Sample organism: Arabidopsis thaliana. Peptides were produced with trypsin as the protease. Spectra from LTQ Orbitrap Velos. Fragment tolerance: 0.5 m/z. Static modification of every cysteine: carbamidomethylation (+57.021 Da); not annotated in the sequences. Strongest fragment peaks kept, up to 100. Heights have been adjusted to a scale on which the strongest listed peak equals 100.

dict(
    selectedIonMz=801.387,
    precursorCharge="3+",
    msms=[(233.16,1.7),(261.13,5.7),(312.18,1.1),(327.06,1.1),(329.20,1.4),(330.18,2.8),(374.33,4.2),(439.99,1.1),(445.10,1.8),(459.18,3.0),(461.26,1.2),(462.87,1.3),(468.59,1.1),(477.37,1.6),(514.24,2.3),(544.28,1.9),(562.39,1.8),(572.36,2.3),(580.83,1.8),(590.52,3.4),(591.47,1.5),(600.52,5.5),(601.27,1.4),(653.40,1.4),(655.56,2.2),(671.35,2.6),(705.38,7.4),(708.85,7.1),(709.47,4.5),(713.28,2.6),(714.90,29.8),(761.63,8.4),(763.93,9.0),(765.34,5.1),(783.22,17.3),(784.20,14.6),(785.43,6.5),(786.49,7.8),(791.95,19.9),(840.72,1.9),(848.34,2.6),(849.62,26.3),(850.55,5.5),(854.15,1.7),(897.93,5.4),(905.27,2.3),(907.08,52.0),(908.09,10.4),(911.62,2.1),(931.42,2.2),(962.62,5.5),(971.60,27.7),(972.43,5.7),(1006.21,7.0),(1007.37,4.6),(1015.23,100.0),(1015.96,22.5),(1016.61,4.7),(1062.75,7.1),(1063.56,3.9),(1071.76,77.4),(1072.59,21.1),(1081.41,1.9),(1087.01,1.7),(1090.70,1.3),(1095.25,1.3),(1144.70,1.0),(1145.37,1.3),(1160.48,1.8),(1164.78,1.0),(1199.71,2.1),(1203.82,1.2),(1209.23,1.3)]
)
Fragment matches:
m/z 1015.23: y19^2
m/z 1071.76: y20^2
m/z 907.08: y17^2
m/z 714.90: y20^3
m/z 971.60: y18^2
m/z 849.62: y16^2
m/z 763.93: y21^3
m/z 705.38: b6
m/z 261.13: b2
m/z 600.52: y11^2
m/z 897.93: y17-18^2
m/z 374.33: b3
m/z 459.18: y4
m/z 1199.71: y11
Best hit: LFISEDSPSQVGSESQDHLQAK (90%)
Elemental formula: C102H160N28O39
Theoretical neutral mass: 2401.1397 Da
Bond coverage: 8 of 21
Neutral mass: 2401.139 Da